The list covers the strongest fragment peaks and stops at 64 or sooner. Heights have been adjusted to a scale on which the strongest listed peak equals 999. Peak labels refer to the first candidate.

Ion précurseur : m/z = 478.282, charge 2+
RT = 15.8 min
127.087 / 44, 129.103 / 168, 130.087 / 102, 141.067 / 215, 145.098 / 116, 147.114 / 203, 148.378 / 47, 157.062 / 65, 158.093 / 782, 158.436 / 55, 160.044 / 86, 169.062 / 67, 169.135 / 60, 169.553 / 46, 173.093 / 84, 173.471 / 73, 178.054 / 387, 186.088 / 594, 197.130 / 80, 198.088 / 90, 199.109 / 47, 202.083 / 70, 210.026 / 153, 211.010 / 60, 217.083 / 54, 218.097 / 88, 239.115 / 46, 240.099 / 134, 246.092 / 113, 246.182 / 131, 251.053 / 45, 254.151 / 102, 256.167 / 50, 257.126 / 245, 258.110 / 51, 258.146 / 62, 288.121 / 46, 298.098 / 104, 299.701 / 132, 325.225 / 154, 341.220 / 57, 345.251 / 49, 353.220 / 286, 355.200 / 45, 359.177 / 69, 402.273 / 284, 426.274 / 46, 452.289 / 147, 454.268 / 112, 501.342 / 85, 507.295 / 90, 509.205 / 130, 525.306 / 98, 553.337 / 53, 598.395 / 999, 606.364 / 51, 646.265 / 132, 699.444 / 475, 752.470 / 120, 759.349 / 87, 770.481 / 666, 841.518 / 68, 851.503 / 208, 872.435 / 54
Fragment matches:
y1 +K: 147.114
y2 +V: 246.182
y3 +V: 345.251
y4 +G: 402.273
y5 +V: 501.342
y6 +P: 598.395
y6++: 299.701
y7 +T: 699.444
y8 +A: 770.481
y9 +A: 841.518
b2 +NA: 186.088
b3 +A: 257.126
y1-H2O: 129.103
y1-NH3: 130.087
y7-H2O++: 341.220
y8-H2O: 752.470
b2-NH3: 169.062
b3-H2O: 239.115
b3-NH3: 240.099
a2: 158.093
int. AT-CO: 145.098
int. PV-CO: 169.135
int. AT: 173.093
int. PV: 197.130
int. TP: 199.109
int. PVG: 254.151
int. VGV: 256.167
int. PVGV: 353.220
int. TPVG: 355.200
int. PVGVV: 452.289
Best candidate: NAATPVGVVK - near certain, 99%
Chemical formula: C42H74N12O13 | Explained intensity: 66% | Backbone bonds with an ion: 9 of 9 | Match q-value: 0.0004 | Species: Kuenenia stuttgartiensis | Measured neutral mass: 954.549 Da | Order not shown by the fragments: none

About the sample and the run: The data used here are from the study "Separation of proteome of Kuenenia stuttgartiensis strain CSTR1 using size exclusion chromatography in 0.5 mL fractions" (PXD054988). Source species: Candidatus Kuenenia stuttgartensis. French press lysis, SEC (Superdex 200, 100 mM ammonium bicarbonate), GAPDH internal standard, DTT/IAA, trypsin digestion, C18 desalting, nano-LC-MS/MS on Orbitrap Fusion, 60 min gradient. Sample details: run type: fraction series; strain: CSTR1; material: cell extract; extract: size exclusion fraction F18 (0.5 mL); fraction: F18. Digestion was done with trypsin. Acquisition: HCD on Orbitrap Fusion.